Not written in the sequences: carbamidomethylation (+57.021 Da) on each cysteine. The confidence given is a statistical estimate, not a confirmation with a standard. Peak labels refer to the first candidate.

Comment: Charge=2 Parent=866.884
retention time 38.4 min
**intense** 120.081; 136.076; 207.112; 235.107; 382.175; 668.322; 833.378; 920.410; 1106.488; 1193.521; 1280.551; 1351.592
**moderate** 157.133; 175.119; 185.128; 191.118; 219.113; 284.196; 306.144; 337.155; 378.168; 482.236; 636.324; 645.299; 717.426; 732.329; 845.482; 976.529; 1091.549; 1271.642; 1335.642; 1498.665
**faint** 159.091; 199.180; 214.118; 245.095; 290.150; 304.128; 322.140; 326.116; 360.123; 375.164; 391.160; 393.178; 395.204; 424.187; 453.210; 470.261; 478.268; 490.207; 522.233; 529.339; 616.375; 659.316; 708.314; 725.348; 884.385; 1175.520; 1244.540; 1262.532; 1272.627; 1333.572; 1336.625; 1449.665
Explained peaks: {"y1": 175.119, "y3": 395.204, "y4": 482.236, "y5": 645.299, "y6": 732.329, "y7": 833.378, "y8": 920.410, "y9": 1106.488, "y10": 1193.521, "y11": 1280.551, "y12": 1351.592, "y13": 1498.665, "b2": 235.107, "b3": 382.175, "b4": 453.210, "y10-H2O": 1175.520, "y11-H2O": 1262.532, "y12-H2O": 1333.572, "b5-H2O": 522.233, "a2": 207.112, "int. AF-CO": 191.118, "int. AF": 219.113, "int. AFA": 290.150, "int. FAS": 306.144, "int. WST": 375.164, "int. FASS": 393.178, "immonium F": 120.081, "immonium Y": 136.076, "immonium W": 159.091}
Proposed peptide: YAFASSWSTSYSGYR
Probability correct: 99%
Formula: C80H105N19O25 | Calculated monoisotopic mass: 1731.7529 Da | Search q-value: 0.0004 | Observed mass: 1731.753 Da | Peptide ends: one end was not made by the enzyme | Order not shown by the fragments: Y1-A2, G13-Y14

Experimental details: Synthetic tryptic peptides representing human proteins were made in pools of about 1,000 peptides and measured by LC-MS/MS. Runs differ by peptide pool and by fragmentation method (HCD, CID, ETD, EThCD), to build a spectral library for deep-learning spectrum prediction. Data were collected with HCD fragmentation on Orbitrap Fusion ETD. Source: synthetic peptides.